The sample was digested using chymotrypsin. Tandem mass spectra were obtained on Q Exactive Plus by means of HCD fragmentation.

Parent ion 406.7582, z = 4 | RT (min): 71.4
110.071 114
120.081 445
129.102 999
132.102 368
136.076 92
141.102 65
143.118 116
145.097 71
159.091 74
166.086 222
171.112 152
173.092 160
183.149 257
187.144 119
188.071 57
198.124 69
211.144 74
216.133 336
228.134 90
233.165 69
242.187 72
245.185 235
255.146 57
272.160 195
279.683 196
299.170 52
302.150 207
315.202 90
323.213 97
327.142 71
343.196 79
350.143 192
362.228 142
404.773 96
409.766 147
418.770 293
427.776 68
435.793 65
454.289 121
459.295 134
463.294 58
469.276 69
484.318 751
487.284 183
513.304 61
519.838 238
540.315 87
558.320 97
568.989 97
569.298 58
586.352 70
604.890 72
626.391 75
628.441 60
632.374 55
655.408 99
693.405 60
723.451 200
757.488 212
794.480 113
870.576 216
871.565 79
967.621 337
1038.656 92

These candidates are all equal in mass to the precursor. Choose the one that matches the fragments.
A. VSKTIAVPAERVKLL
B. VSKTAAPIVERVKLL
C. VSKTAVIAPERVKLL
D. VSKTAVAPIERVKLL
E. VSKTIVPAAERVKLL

D, peptide VSKTAVAPIERVKLL. b and y ions with a match: 9 for A, 10 for B, 14 for C, 17 for D and 8 for E.

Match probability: 99%
Assignments:
132.102 y1+
245.185 y2+
187.144 y3++
628.441 y5+
757.488 y6+
870.576 y7+
435.793 y7++
967.621 y8+
484.318 y8++
323.213 y8+++
1038.656 y9+
519.838 y9++
604.890 y11++
655.408 y12++
315.202 b3+
487.284 b5+
586.352 b6+
469.276 b5-H2O+
459.295 a5+
272.160 internal TAV
343.196 internal TAVA
723.451 internal PIERVK